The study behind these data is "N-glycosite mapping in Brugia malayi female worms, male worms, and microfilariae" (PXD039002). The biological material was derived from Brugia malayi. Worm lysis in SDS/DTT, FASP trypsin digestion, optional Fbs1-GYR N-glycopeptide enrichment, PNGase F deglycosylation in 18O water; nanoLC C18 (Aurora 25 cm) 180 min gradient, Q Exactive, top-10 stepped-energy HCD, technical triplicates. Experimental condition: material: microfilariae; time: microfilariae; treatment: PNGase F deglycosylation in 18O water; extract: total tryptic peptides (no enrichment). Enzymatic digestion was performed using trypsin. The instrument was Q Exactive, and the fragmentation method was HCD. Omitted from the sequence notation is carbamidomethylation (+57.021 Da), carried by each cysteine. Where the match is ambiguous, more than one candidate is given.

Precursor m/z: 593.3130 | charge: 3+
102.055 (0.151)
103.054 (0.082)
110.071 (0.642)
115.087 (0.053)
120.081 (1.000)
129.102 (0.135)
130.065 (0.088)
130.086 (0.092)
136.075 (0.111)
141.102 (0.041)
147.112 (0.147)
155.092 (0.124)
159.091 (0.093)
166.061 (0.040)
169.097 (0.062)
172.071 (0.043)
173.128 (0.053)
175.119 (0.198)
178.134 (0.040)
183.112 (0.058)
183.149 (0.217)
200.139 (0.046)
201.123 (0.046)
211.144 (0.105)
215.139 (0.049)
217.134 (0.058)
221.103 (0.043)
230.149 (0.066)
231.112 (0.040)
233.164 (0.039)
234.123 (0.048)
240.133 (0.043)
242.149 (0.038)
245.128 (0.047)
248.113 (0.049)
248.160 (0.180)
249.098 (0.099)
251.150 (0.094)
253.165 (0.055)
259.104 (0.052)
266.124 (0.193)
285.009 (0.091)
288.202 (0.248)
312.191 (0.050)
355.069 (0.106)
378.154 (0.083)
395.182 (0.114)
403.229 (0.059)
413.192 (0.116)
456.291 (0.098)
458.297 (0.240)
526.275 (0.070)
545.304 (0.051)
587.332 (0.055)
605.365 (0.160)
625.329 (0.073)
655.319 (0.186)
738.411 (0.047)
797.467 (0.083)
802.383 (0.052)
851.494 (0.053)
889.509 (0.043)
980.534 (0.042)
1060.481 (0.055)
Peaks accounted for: 102.055: Imm-E; 110.071: Imm-H; 120.081: Imm-F; 129.102: y1-H2O; 130.086: y1-NH3; 147.112: y1; 172.071: internal GN; 183.149: internal PI-CO; 211.144: internal PI; 215.139: internal IT; 217.134: internal FP-CO; 230.149: y2-H2O; 245.128: internal FP; 248.113: b2-H2O; 248.160: y2; 249.098: b2-NH3; 259.104: internal SGN; 266.124: b2; 312.191: internal PIT; 395.182: b3-H2O; 413.192: b3; 458.297: y4; 526.275: b4; 605.365: y5; 655.319: b5; 802.383: b6; 889.509: y8; 1060.481: b9
Proposed peptide: HQFLEFSGNIFPITK
Certainty: near certain, 99%
Chemical formula: C85H124N20O22
Share of listed intensity explained: 63%
Bonds covered: 11 of 14